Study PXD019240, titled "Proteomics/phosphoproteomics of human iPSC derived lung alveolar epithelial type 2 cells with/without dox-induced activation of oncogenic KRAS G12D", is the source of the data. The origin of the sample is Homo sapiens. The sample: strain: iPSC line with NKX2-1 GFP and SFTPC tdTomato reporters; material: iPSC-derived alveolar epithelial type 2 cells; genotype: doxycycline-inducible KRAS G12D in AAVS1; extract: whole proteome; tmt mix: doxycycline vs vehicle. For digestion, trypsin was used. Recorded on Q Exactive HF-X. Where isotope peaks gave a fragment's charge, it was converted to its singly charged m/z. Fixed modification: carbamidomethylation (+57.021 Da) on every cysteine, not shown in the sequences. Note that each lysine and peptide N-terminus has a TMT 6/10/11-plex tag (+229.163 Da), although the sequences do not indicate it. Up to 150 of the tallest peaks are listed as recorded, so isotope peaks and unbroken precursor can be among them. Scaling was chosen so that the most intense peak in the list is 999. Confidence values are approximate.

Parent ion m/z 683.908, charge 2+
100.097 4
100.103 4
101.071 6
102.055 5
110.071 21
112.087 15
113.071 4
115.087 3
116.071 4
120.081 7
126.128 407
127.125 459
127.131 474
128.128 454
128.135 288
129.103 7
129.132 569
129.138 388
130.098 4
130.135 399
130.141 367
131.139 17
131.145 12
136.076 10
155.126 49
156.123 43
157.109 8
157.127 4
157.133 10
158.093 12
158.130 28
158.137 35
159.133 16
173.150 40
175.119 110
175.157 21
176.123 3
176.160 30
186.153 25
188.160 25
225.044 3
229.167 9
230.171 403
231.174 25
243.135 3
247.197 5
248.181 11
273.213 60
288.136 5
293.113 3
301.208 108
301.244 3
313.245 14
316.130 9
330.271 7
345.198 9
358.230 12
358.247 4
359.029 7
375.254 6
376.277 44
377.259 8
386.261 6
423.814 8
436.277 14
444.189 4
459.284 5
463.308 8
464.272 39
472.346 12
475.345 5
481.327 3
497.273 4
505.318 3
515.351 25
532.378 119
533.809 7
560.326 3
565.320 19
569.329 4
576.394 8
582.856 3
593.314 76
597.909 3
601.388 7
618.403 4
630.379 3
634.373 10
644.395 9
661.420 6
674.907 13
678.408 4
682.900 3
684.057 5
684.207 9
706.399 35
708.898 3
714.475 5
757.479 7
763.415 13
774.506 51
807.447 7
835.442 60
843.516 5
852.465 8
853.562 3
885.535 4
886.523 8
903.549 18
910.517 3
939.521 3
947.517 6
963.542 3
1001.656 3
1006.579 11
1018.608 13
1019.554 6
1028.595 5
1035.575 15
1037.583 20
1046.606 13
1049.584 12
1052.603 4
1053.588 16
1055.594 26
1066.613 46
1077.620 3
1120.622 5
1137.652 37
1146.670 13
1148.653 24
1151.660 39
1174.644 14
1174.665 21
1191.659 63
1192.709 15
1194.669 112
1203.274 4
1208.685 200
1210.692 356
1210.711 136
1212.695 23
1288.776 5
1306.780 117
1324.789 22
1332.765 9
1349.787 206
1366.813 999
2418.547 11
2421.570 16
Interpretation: AYEIEKR
P(correct): 60%
Not ruled out: AYELEKR 40%
These differ only by I and L, which have the same mass.
Observed mass: 1365.801 Da
Matched peaks, taking the likeliest candidate: 102.06 Imm-E, 112.09 Imm-R-NH3, 126.13 reporter ion, 127.13 reporter ion, 127.13 reporter ion, 128.13 reporter ion, 128.14 reporter ion, 129.13 reporter ion, 129.14 reporter ion, 130.14 reporter ion, 130.14 reporter ion, 131.14 reporter ion, 131.15 reporter ion, 136.08 Imm-Y, 157.11 y_1-H2O, 158.09 y_1-NH3, 175.12 y_1, 176.12 y_1 iso1, 230.17 tag ion, 231.17 tag ion iso1, 273.21 a_1, 301.21 b_1, 436.28 a_2, 464.27 b_2, 515.35 y_2-NH3, 532.38 y_2, 533.81 y_6 2+, 565.32 a_3, 593.31 b_3, 644.40 y_3-NH3, 661.42 y_3, 674.91 precursor-H2O 2+, 678.41 a_4, 706.40 b_4, 757.48 y_4-NH3, 774.51 y_4, 807.45 a_5, 835.44 b_5, 885.54 y_5-H2O, 886.52 y_5-NH3, 903.55 y_5, 1049.58 y_6-NH3, 1066.61 y_6, 1192.71 b_6, 1366.81 precursor